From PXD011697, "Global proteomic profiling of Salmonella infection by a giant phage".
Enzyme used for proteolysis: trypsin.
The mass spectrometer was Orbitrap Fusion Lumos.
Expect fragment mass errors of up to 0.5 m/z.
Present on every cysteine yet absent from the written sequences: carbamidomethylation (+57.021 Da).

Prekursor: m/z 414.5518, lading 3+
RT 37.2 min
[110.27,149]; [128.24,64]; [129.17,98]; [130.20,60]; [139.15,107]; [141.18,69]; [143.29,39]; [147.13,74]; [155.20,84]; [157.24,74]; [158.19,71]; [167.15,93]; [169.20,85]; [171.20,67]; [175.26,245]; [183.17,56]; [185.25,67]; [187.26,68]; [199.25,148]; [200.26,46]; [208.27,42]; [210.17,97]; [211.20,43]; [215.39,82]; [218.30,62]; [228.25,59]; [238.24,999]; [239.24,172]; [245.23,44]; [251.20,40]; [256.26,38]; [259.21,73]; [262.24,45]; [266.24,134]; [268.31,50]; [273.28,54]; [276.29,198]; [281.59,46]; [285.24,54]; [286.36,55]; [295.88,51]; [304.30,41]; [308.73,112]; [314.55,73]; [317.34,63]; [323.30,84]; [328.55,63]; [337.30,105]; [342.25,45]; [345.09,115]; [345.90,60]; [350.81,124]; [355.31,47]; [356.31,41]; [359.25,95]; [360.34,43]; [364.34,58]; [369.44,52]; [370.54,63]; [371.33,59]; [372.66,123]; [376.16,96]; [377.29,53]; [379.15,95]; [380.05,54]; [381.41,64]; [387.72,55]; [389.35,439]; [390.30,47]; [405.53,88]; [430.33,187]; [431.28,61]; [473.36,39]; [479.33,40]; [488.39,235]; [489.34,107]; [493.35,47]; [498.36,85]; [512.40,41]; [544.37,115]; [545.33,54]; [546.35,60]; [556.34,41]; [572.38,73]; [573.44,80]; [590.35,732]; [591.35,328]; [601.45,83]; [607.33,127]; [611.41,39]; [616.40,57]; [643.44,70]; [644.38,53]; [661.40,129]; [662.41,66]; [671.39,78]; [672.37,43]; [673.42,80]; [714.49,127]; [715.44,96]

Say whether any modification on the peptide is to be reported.
Yes, as follows: oxidation on M7.

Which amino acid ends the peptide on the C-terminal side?
It is arginine (R).

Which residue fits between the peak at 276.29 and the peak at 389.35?
The interval measures 113.06 and matches leucine or isoleucine (L/I), residue mass 113.08.

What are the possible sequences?
GAHLNNM[Oxidation]VLTR (confidence 0.99)

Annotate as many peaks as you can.
imm(H) 110.27
b2+ 129.17
y1+ 175.26
a3+ 238.24
b3+ 266.24
y2+ 276.29
y3+ 389.35
y3+ isotope 390.30
y4+ 488.39
b5+ 493.35
b6+ 607.33

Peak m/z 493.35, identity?
The ion observed at m/z 493.35 is b5+. It represents the first 5 residues (GAHLN), charge 1+.

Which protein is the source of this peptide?
Uncharacterized protein (SPN3US_0103, G5DEJ6), residues 80 to 90.